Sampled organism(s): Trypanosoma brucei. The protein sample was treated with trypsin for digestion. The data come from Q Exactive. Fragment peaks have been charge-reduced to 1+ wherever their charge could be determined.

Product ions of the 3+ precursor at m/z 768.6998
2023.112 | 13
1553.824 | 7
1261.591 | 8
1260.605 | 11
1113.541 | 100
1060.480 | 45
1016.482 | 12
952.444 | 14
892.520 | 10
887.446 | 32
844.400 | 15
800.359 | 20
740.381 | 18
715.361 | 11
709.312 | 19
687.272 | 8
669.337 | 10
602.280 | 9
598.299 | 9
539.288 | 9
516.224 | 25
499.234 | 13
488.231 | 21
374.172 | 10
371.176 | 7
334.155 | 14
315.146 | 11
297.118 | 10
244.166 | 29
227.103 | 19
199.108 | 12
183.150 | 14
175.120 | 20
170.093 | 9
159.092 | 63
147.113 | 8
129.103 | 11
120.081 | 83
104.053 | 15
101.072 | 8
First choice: NM[Oxidation]PVDNLLMFPEFATYVMR [firm, 98%]
Modified residues: oxidation on M2; Elemental formula: C104H158N24O29S3; Share of listed intensity explained: 47%; Backbone bonds with an ion: 9 of 18; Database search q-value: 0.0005; Species: Trypanosoma brucei; Measured neutral mass: 2303.078 Da; Order taken from the database: N1-N6, L8-M9, T15-M18
Interpreted peaks: 175.120 is y1; 669.337 is y5; 740.381 is y6; 887.446 is y7; 1016.482 is y8; 1113.541 is y9; 1260.605 is y10; 687.272 is b6; 800.359 is b7; 199.108 is internal PE-28; 227.103 is internal PE; 374.172 is internal FPE; 104.053 is M immonium; 120.081 is F immonium